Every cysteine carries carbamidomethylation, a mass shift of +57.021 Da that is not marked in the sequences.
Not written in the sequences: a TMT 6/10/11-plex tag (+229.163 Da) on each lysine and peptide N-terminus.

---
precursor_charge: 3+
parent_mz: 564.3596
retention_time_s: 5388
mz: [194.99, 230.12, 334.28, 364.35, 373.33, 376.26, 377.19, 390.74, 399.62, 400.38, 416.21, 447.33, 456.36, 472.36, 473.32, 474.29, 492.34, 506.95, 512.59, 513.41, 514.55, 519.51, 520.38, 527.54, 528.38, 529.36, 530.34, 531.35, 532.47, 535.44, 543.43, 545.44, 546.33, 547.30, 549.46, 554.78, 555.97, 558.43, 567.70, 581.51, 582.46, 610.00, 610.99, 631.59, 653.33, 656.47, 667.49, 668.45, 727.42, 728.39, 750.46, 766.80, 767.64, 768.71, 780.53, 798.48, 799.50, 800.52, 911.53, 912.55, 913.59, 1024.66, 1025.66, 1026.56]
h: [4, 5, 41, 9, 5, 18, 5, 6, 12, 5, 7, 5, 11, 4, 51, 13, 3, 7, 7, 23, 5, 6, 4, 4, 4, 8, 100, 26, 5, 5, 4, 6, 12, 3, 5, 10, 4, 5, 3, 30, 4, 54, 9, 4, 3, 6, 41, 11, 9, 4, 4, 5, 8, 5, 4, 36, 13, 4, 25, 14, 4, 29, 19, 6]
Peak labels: {"376.26": "y_1 +K", "473.32": "y_2 +P", "530.34": "y_3 +G", "667.49": "y_4 +H", "334.28": "y_4++", "780.53": "y_5 +L", "631.59": "y_10++", "543.43": "b_3 +AEL", "656.47": "b_4 +L", "727.42": "b_5 +A", "364.35": "b_5++", "798.48": "b_6 +A", "399.62": "b_6++", "911.53": "b_7 +L", "1024.66": "b_8 +L", "581.51": "b_9++ +H", "610.00": "b_10++ +G", "456.36": "b_7++ or y_2-NH3", "377.19": "y_1 isotope", "474.29": "y_2 isotope", "531.35": "y_3 isotope", "668.45": "y_4 isotope", "728.39": "b_5 isotope", "799.50": "b_6 isotope", "912.55": "b_7 isotope", "1025.66": "b_8 isotope"}
Potential peptides: {"AELLAALLHGPK": "high, 99%"}
Formula: C73[13C]8H137N17[15N]2O19; Error: +1.3 ppm; Intensity explained: 73%; Neutral mass: 1690.057 Da; Order not fixed by the main ion series: A1-E2

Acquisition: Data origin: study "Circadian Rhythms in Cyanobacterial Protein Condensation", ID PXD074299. This sample is of Synechococcus elongatus PCC 7942 = FACHB-805 origin. The peptides result from digestion with trypsin. Measured on Orbitrap Fusion Lumos (CID). Expect fragment mass errors of up to 0.5 m/z.